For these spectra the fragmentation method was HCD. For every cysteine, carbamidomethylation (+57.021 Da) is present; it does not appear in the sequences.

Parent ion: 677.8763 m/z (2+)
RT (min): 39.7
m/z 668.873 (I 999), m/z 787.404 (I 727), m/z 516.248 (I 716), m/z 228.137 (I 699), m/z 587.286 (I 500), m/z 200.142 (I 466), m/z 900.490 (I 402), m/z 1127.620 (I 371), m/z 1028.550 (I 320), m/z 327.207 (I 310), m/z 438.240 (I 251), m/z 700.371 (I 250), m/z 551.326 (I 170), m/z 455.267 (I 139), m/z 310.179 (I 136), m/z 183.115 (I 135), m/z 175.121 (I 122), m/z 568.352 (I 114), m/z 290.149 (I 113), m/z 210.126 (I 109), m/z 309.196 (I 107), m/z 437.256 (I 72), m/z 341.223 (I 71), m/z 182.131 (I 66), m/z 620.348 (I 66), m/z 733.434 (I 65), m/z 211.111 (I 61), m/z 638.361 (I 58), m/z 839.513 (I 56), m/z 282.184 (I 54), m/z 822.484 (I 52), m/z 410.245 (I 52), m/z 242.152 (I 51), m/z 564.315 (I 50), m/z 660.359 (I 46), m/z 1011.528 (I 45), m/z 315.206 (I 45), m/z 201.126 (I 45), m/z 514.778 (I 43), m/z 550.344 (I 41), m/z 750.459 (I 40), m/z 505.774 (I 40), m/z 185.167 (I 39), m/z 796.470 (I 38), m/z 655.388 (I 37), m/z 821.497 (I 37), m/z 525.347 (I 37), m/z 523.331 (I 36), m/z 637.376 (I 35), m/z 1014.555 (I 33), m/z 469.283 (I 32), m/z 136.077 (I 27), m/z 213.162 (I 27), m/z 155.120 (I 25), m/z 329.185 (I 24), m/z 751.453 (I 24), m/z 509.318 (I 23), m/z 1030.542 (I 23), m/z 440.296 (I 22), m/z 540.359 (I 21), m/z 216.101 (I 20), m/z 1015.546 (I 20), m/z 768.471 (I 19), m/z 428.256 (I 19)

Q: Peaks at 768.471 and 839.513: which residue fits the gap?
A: The distance between the peaks is 71.042, which fits the residue mass of alanine (A), 71.037.

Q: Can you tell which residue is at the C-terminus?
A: Arginine, R.

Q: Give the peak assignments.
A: y1 at 175.12 | internal LS-H2O at 183.12 | a2 at 200.14 | internal LS at 201.13 | b2-H2O at 210.13 | b2-NH3 at 211.11 | b2 at 228.14 | internal QL at 242.15 | internal LAP at 282.18 | y2 at 290.15 | b3-H2O at 309.20 | b3-NH3 at 310.18 | b3 at 327.21 | internal QLS at 329.19 | internal VQL at 341.22 | internal VQLS at 428.26 | b4-H2O at 437.26 | b4-NH3 at 438.24 | internal VVQL at 440.30 | b4 at 455.27 | y9-H2O(2+) at 505.77 | y9(2+) at 514.78 | y4 at 516.25 | a5 at 540.36 | b5-H2O at 550.34 | b5-NH3 at 551.33 | y10(2+) at 564.32 | b5 at 568.35 | y5 at 587.29 | b6-H2O at 637.38 | b6-NH3 at 638.36 | b6 at 655.39 | precursor-H2O(2+) at 668.87 | y6 at 700.37 | b7-H2O at 750.46 | b7 at 768.47 | y7 at 787.40 | b8-H2O at 821.50 | b8-NH3 at 822.48 | b8 at 839.51 | y8 at 900.49 | y9-NH3 at 1011.53 | y9 at 1028.55 | y10 at 1127.62

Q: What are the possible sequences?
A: QVVQLSLAPEDR (very strong, 99%)

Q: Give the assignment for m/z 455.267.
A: m/z 455.267: b4, the first 4 residues (QVVQ), charge 1+.

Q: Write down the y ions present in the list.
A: y1, y2, y4, y5, y6, y7, y8, y9 and y10.